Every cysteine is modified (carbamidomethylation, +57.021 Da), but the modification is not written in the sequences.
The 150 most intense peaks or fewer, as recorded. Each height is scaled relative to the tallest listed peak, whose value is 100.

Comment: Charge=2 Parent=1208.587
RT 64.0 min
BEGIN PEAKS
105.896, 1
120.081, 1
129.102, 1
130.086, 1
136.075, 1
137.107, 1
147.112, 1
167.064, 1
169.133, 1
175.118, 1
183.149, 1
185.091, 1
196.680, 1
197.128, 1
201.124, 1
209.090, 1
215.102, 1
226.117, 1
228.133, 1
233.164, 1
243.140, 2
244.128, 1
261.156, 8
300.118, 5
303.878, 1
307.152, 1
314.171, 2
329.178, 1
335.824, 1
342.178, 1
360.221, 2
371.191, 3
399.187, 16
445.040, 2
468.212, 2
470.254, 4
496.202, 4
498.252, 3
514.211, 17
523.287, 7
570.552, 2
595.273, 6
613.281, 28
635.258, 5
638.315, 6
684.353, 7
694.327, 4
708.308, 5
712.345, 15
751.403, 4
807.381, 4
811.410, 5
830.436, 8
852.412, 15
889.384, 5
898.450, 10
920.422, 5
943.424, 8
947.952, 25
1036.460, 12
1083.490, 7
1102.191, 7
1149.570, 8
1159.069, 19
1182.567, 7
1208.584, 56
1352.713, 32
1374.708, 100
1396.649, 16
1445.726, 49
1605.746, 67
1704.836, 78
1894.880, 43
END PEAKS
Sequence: not identified
Measured neutral mass: 2415.159 Da

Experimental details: Sample species: Polytomella sp. SAG 198.80. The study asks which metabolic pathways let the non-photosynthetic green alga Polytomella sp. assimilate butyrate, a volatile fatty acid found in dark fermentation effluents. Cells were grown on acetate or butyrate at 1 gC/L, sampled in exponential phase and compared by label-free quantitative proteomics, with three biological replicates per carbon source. Recorded for this sample: strain: SAG 198.80; material: cells; medium: HAP medium with acetate (1 gC/L); time: exponential growth phase. The sample was digested using trypsin. Mass spectrometer: Q Exactive HF.